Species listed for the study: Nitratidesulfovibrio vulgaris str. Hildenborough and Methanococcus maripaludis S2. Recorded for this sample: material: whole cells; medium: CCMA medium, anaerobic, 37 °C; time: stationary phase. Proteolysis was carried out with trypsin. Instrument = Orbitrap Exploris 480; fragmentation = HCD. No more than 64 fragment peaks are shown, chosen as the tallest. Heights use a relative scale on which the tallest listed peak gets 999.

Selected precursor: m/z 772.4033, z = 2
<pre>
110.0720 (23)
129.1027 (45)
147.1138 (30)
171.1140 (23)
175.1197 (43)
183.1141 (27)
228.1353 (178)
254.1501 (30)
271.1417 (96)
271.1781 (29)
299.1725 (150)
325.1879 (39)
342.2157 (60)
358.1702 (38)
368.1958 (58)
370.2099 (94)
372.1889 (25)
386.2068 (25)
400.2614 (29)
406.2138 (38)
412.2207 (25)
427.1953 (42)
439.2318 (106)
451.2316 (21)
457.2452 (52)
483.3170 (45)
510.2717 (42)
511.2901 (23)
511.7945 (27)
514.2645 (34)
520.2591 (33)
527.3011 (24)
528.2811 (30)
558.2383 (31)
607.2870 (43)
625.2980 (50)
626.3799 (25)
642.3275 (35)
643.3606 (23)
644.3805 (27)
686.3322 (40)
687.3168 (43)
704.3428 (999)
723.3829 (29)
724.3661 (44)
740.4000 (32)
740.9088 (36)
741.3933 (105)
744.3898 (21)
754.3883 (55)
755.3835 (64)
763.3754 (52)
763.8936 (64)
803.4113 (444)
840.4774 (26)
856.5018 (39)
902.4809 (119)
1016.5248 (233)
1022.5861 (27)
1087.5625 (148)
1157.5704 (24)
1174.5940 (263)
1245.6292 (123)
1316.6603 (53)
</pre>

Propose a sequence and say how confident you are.
GAVAASANVVPSNGAMK
Reliability: confident

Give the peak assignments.
ion	m/z
y1-H2O	129.1027
y1	147.1138
internal AV	171.1140
b3	228.1353
a4	271.1781
b4	299.1725
a5	342.2157
b5	370.2099
internal SANV	372.1889
y4	406.2138
internal PSNGA	427.1953
b6-H2O	439.2318
b6	457.2452
b7-H2O	510.2717
y5	520.2591
b7	528.2811
internal PSNGAM	558.2383
y6	607.2870
b8-NH3	625.2980
b8	642.3275
y7-H2O	686.3322
y7-NH3	687.3168
y7	704.3428
b9-H2O	723.3829
b9-NH3	724.3661
b9	741.3933
precursor-NH3++	763.8936
y8	803.4113
y9	902.4809
y10	1016.5248
y11	1087.5625
y12-NH3	1157.5704
y12	1174.5940
y13	1245.6292
y14	1316.6603

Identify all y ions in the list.
y1, y4, y5, y6, y7, y8, y9, y10, y11, y12, y13 and y14.